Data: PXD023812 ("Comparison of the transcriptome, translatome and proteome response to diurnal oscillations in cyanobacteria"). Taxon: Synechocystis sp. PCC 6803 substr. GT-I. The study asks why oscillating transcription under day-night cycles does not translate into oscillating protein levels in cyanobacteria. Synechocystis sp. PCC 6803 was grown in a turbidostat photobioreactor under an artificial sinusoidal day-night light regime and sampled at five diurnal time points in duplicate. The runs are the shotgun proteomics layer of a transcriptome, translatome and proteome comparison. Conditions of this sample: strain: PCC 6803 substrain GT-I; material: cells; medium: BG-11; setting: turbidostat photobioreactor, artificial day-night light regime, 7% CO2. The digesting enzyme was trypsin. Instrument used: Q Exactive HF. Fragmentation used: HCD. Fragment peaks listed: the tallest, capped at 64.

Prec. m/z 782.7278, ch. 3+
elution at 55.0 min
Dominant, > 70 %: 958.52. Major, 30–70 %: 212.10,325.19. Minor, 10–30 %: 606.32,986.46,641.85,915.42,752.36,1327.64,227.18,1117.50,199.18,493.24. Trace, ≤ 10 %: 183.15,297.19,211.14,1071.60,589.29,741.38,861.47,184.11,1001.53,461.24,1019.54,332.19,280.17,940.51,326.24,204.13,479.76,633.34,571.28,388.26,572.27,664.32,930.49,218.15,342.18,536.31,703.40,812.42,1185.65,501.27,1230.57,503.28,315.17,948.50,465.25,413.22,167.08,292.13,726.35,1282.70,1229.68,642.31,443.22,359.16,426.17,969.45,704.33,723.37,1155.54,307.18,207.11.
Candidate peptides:
1. LLVYTEQTAPLMAYYQEQGK - 99%
Mods: none | Intensity explained: 30% | Backbone bonds with an ion: 12 of 19 | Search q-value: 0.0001 | Source protein: Adenylate kinase 1 (adk1, P73302) | Precursor neutral mass: 2345.162 Da | Residues whose order the peaks leave open: Y4-T8, P10-L11, G19-K20
Ions assigned: [(199.18, "a2"), (204.13, "y2"), (227.18, "b2"), (315.17, "y3-17"), (326.24, "b3"), (332.19, "y3"), (342.18, "internal PLM"), (359.16, "internal TEQ"), (413.22, "internal APLM"), (443.22, "y4-18"), (461.24, "y4"), (572.27, "y5-17"), (589.29, "y5"), (664.32, "y11^2"), (752.36, "y6"), (915.42, "y7"), (930.49, "b8-18"), (948.50, "b8"), (986.46, "y8"), (1001.53, "b9-18"), (1019.54, "b9"), (1117.50, "y9"), (1229.68, "b11"), (1327.64, "y11")]